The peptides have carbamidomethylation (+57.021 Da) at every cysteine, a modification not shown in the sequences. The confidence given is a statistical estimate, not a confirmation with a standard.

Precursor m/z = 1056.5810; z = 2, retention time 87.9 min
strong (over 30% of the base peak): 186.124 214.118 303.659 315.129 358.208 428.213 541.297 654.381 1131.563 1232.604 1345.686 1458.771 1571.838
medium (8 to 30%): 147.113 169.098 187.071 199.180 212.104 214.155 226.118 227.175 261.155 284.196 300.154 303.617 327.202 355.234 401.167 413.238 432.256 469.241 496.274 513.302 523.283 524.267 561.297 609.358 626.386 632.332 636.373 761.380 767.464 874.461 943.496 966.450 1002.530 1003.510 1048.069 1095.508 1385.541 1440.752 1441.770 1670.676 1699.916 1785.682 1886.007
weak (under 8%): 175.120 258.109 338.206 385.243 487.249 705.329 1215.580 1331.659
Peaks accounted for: 147.11 y1+ | 432.26 y3+ | 561.30 y4+ | 632.33 y5+ | 761.38 y6+ | 874.46 y7+ | 1002.53 y8+ | 1131.56 y9+ | 1232.60 y10+ | 1345.69 y11+ | 1458.77 y12+ | 1699.92 y14+ | 1886.01 y16+ | 943.50 y16++ | 227.18 b2+ | 284.20 b3+ | 413.24 b4+ | 541.30 b5+ | 654.38 b6+ | 767.46 b7+ | 1215.58 y10-NH3+ | 1440.75 y12-H2O+ | 523.28 b5-H2O+ | 524.27 b5-NH3+ | 636.37 b6-H2O+ | 199.18 a2+ | 385.24 a4+ | 513.30 a5+ | 626.39 a6+ | 1048.07 parent-NH3++ | 187.07 internal GE | 258.11 internal EQ | 300.15 internal LGE | 315.13 internal GEQ | 355.23 internal QII | 428.21 internal LGEQ
Proposed peptides:
- LLGEQIILTEQLEAEREK [almost certain]
Formula: C92H158N24O32
Precursor mass error: +0.0 ppm
Protein: Protein PET117 homolog, mitochondrial (PET117, Q6UWS5)
Protein positions: 54-71
Residues whose order the peaks leave open: R16-E17

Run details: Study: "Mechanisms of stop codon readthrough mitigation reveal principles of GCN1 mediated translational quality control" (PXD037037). Organisms in this study: Caenorhabditis elegans and Homo sapiens. Enzyme: trypsin. Precursors were fragmented using HCD; instrument: Q Exactive HF.